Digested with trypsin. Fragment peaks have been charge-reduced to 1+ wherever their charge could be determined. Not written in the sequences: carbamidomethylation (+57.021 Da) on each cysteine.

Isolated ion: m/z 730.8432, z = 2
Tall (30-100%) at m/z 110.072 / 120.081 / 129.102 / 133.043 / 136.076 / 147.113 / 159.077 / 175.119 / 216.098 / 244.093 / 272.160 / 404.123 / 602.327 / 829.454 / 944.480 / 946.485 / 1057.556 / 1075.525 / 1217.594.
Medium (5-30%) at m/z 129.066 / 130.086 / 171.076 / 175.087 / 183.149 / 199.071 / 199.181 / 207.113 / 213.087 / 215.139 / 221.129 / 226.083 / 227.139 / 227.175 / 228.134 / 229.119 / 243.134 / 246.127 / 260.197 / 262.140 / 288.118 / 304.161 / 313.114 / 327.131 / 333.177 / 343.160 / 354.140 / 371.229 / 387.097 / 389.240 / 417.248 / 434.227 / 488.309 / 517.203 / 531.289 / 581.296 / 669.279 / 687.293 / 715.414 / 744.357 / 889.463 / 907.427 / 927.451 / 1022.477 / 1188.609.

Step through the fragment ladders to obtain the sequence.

The precursor appears at m/z 730.8432 with charge 2+; its neutral mass is 1459.672 Da.

y series, read from the C-terminus, beginning at water plus a proton (19.018):
y1 175.119: +156.101 = R
y2 304.161: +129.042 = E
y3 417.248: +113.087 = L/I
y4 531.289: +114.041 = N
y5 602.327: +71.038 = A
y6 715.414: +113.087 = L/I
y7 829.454: +114.040 = N
y8 944.480: +115.026 = D
y9 1057.556: +113.076 = L/I
y10 1217.594: +160.038 = C(+57.02)
The whole peptide (MH+) lies 243.09 above the last y ion, matching possibly D + Q, or E + N, or G + W (order not shown)

The b series goes from the N-terminus, and its starting value is a proton (1.007):
b2 244.093: +243.086 = possibly D + Q, or E + N, or G + W (order not shown)
b3 404.123: +160.030 = C(+57.02)
b4 517.203: +113.080 = L/I

Result: [243.086 Da]CLDNLANLER, incomplete where a mass is shown. Each L may be isoleucine.

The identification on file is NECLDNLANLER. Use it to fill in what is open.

The gap of 243.086 is NE, calculated 243.086.
The whole peptide comes to 1459.673 Da, against 1459.672 measured.

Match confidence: very high, 99%
Assignments: 133.043 (C(cam) immonium), 175.119 (y1), 216.098 (a2), 226.083 (b2-H2O), 244.093 (b2), 304.161 (y2), 343.160 (internal LDN), 387.097 (b3-NH3), 404.123 (b3), 417.248 (y3), 517.203 (b4), 531.289 (y4), 602.327 (y5), 715.414 (y6), 829.454 (y7), 927.451 (y8-NH3), 944.480 (y8), 1057.556 (y9), 1217.594 (y10)